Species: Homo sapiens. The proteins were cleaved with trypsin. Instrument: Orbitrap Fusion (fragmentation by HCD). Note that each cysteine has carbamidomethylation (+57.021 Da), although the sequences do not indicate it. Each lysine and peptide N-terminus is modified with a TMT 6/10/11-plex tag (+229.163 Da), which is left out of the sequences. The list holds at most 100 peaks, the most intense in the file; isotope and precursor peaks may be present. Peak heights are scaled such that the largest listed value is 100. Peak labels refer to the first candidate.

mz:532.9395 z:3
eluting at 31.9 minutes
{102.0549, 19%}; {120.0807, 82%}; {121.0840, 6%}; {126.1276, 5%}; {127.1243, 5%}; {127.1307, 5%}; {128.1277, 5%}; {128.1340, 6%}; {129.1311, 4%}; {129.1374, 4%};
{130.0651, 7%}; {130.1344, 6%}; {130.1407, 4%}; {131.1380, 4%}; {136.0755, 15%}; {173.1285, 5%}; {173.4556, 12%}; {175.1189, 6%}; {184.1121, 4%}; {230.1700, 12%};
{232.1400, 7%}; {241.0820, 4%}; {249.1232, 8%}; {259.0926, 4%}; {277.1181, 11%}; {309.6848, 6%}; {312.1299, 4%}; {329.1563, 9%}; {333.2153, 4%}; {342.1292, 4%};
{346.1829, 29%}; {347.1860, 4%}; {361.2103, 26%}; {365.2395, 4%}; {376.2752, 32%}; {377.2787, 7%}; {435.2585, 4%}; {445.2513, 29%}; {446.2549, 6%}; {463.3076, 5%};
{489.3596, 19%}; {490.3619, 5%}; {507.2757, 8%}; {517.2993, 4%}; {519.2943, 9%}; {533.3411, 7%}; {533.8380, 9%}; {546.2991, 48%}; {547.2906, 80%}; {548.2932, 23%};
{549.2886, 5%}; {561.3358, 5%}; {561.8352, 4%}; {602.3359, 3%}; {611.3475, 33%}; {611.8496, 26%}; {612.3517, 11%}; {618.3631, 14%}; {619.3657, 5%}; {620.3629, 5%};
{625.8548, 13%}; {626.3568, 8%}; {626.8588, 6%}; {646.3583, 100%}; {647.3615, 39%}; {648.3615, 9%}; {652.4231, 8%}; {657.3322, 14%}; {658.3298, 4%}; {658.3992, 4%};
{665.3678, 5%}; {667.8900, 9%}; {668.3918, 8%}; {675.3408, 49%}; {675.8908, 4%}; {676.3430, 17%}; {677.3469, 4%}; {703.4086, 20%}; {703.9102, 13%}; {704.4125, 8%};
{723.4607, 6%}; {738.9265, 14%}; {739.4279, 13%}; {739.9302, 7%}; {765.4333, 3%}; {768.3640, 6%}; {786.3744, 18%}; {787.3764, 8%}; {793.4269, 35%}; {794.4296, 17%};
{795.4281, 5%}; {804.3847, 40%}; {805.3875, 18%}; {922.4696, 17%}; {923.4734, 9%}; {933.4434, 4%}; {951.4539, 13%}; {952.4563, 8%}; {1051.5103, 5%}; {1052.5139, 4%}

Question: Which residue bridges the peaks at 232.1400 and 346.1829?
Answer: The spacing of 114.0429 matches asparagine (N), whose residue mass is 114.0429.

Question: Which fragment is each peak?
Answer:
b3: 646.36
F immonium: 120.08
b2: 547.29
y6: 675.34
y5: 546.30
y7: 804.38
b3 13C: 647.36
b4: 793.43
y4: 445.25
y3: 346.18
b1: 361.21
b2 13C: 548.29
E immonium: 102.05
y7-H2O: 786.37
y7 13C: 805.39
b5: 922.47
b4 13C: 794.43
y6 13C: 676.34
a3: 618.36
y6-H2O: 657.33
y8: 951.45
intact tag: 230.17
int FE: 277.12
b5 13C: 923.47
b3 13C2: 648.36
y3-NH3: 329.16
a2: 519.29
y7-H2O 13C: 787.38
int FE-CO: 249.12
y8 13C: 952.46
y2: 232.14
F immonium 13C: 121.08
reporter ion: 128.13
y1: 175.12
reporter ion: 130.13
y4 13C: 446.25
reporter ion: 127.13
a3 13C: 619.37
reporter ion: 128.13
b6: 1051.51
reporter ion: 126.13
reporter ion: 127.12
b4 13C2: 795.43
y6-H2O 13C: 658.33
int EE-H2O: 241.08
reporter ion: 131.14
a1: 333.22
reporter ion: 129.13
reporter ion: 129.14
y8-H2O: 933.44
y3 13C: 347.19
reporter ion: 130.14
y6 13C2: 677.35
int EE: 259.09
b6 13C: 1052.51
a4: 765.43

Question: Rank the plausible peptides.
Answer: MWVFEETVNGR (99%)

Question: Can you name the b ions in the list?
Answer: b1, b2, b3, b4, b5 and b6.

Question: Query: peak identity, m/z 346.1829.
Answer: m/z: 346.1829 | Ion: y3 | Description: the last 3 residues (NGR), charge 1+

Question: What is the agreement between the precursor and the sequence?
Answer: The expected m/z is 532.9396, making the error -0.1 ppm.

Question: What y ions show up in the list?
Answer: y1, y2, y3, y4, y5, y6, y7 and y8.